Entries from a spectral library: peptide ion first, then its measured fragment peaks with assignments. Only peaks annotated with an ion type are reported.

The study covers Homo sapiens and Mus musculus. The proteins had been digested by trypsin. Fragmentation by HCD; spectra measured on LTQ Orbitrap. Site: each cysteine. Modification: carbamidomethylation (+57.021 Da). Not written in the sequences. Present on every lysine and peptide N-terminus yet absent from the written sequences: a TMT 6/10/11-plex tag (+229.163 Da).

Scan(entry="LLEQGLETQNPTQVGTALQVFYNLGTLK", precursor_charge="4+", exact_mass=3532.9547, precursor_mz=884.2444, ions=[(120.081, 0.185, "imm F"), (136.075, 0.171, "imm Y"), (212.102, 0.122, "internal GTA-H2O"), (230.113, 0.111, "internal GTA"), (230.170, 0.683, "whole tag"), (309.155, 0.073, "internal PTQ-H2O"), (315.258, 0.071, "a1"), (327.166, 0.105, "internal PTQ"), (343.253, 0.078, "b1"), (376.275, 1.000, "y1"), (456.337, 0.124, "b2"), (489.359, 0.409, "y2"), (585.381, 0.142, "b3"), (590.406, 0.096, "y3"), (647.428, 0.402, "y4"), (713.438, 0.149, "b4"), (760.512, 0.115, "y5"), (770.459, 0.570, "b5"), (874.557, 0.163, "y6"), (1012.586, 0.296, "b7"), (1037.613, 0.131, "y7"), (1184.686, 0.199, "y8"), (1241.694, 0.091, "b9"), (1242.696, 0.092, "b9 isotope"), (1338.714, 0.070, "b10-NH3"), (1355.727, 0.194, "b10")])
How sure: 99%

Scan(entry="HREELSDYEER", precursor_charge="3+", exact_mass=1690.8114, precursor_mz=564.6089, ions=[(110.071, 0.110, "imm H"), (112.087, 0.117, "imm R-NH3"), (136.076, 0.412, "imm Y"), (158.092, 0.217, "y1-NH3"), (175.119, 0.728, "y1"), (230.170, 0.242, "whole tag"), (241.082, 0.056, "internal EE-H2O"), (253.655, 0.147, "b2-NH3 2+"), (259.092, 0.060, "internal EE"), (262.168, 0.064, "b2 2+"), (287.135, 0.117, "y2-NH3"), (293.113, 0.081, "internal YE"), (304.161, 0.695, "y2"), (318.177, 0.199, "b3-NH3 2+"), (326.690, 0.063, "b3 2+"), (339.234, 0.062, "a1"), (367.229, 0.152, "b1"), (382.698, 0.165, "b4-NH3 2+"), (391.211, 0.192, "b4 2+"), (433.204, 0.092, "y3"), (491.269, 0.060, "b6 2+"), (506.303, 0.132, "b2-NH3"), (539.777, 0.065, "b7-H2O 2+"), (548.782, 1.000, "b7 2+"), (596.266, 0.545, "y4"), (630.314, 0.059, "b8 2+"), (630.814, 0.060, "b8 2+ isotope"), (635.345, 0.135, "b3-NH3"), (694.835, 0.063, "b9 2+"), (695.336, 0.078, "b9 2+ isotope"), (711.293, 0.110, "y5"), (764.388, 0.203, "b4-NH3"), (798.324, 0.288, "y6"), (911.408, 0.146, "y7"), (1040.450, 0.069, "y8"), (1096.557, 0.126, "b7"), (1169.493, 0.090, "y9")])
How sure: 99%

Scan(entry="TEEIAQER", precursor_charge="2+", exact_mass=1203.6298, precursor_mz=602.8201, ions=[(112.087, 0.051, "imm R-NH3"), (158.092, 0.180, "y1-NH3"), (175.119, 0.646, "y1"), (200.103, 0.070, "internal AQ"), (230.170, 0.368, "whole tag"), (231.097, 0.035, "internal EE-CO"), (240.097, 0.032, "internal QE-H2O"), (241.082, 0.051, "internal EE-H2O"), (258.108, 0.042, "internal QE"), (259.092, 0.080, "internal EE"), (287.134, 0.102, "y2-NH3"), (303.222, 0.087, "a1"), (304.161, 0.068, "y2"), (313.187, 0.030, "internal IAQ"), (329.145, 0.033, "internal AQE"), (331.217, 0.104, "b1"), (372.176, 0.031, "internal EEI"), (415.193, 0.064, "y3-NH3"), (432.219, 0.048, "y3"), (432.265, 0.067, "a2"), (460.260, 0.233, "b2"), (486.230, 0.058, "y4-NH3"), (503.256, 0.107, "y4"), (561.307, 0.199, "a3"), (589.302, 1.000, "b3"), (593.815, 0.054, "prec-H2O 2+"), (616.340, 0.240, "y5"), (674.391, 0.141, "a4"), (702.386, 0.556, "b4"), (745.382, 0.176, "y6"), (745.429, 0.045, "a5"), (773.423, 0.414, "b5"), (873.486, 0.053, "a6"), (874.424, 0.146, "y7"), (901.481, 0.140, "b6")])
How sure: 99%

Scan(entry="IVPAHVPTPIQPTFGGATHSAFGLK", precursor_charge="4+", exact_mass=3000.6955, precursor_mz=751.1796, ions=[(110.071, 0.616, "imm H"), (120.081, 0.023, "imm F"), (171.112, 0.081, "internal GL"), (181.097, 0.089, "internal PT-H2O"), (183.149, 0.202, "internal PI-CO"), (199.107, 0.091, "internal PT"), (211.144, 0.117, "internal PI"), (230.170, 0.146, "whole tag"), (278.149, 0.054, "internal PTP-H2O"), (296.160, 0.021, "internal PTP"), (306.156, 0.023, "internal PAH"), (315.259, 0.057, "a1"), (339.202, 0.169, "internal PIQ"), (343.254, 0.171, "b1"), (374.239, 0.296, "b5 2+"), (376.275, 0.163, "y1"), (405.224, 0.022, "internal VPAH"), (409.244, 0.030, "internal PTPI"), (414.327, 0.031, "a2"), (423.773, 0.057, "b6 2+"), (442.322, 0.424, "b2"), (489.359, 0.049, "y2"), (494.792, 0.028, "y7 2+"), (537.303, 0.023, "internal PTPIQ"), (539.375, 0.044, "b3"), (546.380, 0.179, "y3"), (582.416, 0.145, "a4"), (610.411, 1.000, "b4"), (637.855, 0.021, "y11 2+"), (638.356, 0.022, "y11 2+ isotope"), (693.448, 0.171, "y4"), (711.388, 0.026, "y12 2+"), (719.476, 0.129, "a5"), (747.470, 0.282, "b5"), (764.485, 0.143, "y5"), (801.433, 0.028, "y14-H2O 2+"), (810.439, 0.107, "y14 2+"), (818.543, 0.037, "a6"), (846.538, 0.110, "b6"), (851.517, 0.239, "y6"), (865.461, 0.036, "y15-H2O 2+"), (865.959, 0.081, "y15-NH3 2+"), (988.576, 0.089, "y7"), (1089.622, 0.055, "y8"), (1274.700, 0.056, "y11"), (1421.769, 0.029, "y12"), (1522.813, 0.020, "y13"), (1619.868, 0.096, "y14")])
How sure: 99%

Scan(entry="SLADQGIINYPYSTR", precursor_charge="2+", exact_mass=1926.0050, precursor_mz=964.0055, ions=[(136.075, 0.214, "imm Y"), (158.092, 0.114, "y1-NH3"), (175.118, 0.407, "y1"), (228.134, 0.112, "internal IN"), (230.170, 1.000, "whole tag"), (233.128, 0.299, "internal YP-CO"), (259.139, 0.065, "y2-NH3"), (261.123, 0.260, "internal YP"), (276.166, 0.074, "y2"), (289.207, 0.302, "a1"), (299.171, 0.079, "internal QGI"), (301.114, 0.093, "internal DQG"), (317.202, 0.812, "b1"), (330.144, 0.078, "internal PYS-H2O"), (346.172, 0.130, "y3-NH3"), (348.155, 0.141, "internal PYS"), (363.198, 0.100, "y3"), (402.291, 0.255, "a2"), (412.275, 0.077, "b2-H2O"), (430.285, 0.466, "b2"), (473.327, 0.084, "a3"), (501.323, 0.303, "b3"), (509.235, 0.072, "y4-NH3"), (606.287, 0.327, "y5-NH3"), (616.349, 0.970, "b4"), (623.313, 0.494, "y5"), (716.413, 0.087, "a5"), (744.407, 0.314, "b5"), (769.349, 0.110, "y6-NH3"), (786.376, 0.198, "y6"), (801.428, 0.980, "b6"), (883.391, 0.130, "y7-NH3"), (886.516, 0.276, "a7"), (900.417, 0.180, "y7"), (914.511, 0.582, "b7"), (1013.501, 0.210, "y8"), (1027.595, 0.176, "b8"), (1126.582, 0.080, "y9"), (1141.638, 0.238, "b9"), (1183.606, 0.265, "y10"), (1293.652, 0.132, "y11-H2O"), (1294.638, 0.195, "y11-NH3"), (1311.663, 0.711, "y11"), (1426.689, 0.166, "y12"), (1497.725, 0.197, "y13"), (1610.810, 0.127, "y14")])
How sure: 99%